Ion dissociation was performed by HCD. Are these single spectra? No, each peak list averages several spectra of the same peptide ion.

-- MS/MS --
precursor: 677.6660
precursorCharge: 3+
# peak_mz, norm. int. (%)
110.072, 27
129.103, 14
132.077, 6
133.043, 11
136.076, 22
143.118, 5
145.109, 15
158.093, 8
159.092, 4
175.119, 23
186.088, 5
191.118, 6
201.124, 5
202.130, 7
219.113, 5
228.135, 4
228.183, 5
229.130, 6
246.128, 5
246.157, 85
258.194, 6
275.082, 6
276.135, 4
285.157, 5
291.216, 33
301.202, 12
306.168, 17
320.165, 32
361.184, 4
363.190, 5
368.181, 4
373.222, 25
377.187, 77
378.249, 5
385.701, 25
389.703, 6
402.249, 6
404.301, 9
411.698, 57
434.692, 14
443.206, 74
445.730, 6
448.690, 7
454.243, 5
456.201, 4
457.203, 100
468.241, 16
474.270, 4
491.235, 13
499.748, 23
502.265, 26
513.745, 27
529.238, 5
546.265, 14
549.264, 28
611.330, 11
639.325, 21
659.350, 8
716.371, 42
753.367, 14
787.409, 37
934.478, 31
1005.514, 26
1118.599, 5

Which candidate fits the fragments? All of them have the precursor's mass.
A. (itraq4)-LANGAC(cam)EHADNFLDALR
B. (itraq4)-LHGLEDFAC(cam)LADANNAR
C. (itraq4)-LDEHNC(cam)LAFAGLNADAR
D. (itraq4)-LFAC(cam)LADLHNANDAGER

Answer: C
Matched b and y ion counts: 3 for A, 3 for B, 20 for C and 3 for D.

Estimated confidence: 99%
Peak identities:
110.072 → H immonium
133.043 → C(cam) immonium
145.109 → tag ion
158.093 → y1-NH3
175.119 → y1
186.088 → internal-NA
191.118 → internal-AF-CO
219.113 → internal-AF
228.135 → internal-LN
229.130 → y2-NH3
246.157 → y2
258.194 → b1
275.082 → internal-NC(cam)
276.135 → internal-FAG
285.157 → internal-GLN
320.165 → b4²⁺
361.184 → y3
368.181 → b5-H2O²⁺
373.222 → b2
377.187 → b5²⁺
448.690 → b6-NH3²⁺
457.203 → b6²⁺
474.270 → a3
502.265 → b3
513.745 → b7²⁺
529.238 → y5-NH3
546.265 → y5
549.264 → b8²⁺
611.330 → a4
639.325 → b4
659.350 → y6
716.371 → y7
753.367 → b5
787.409 → y8
934.478 → y9
1005.514 → y10
1118.599 → y11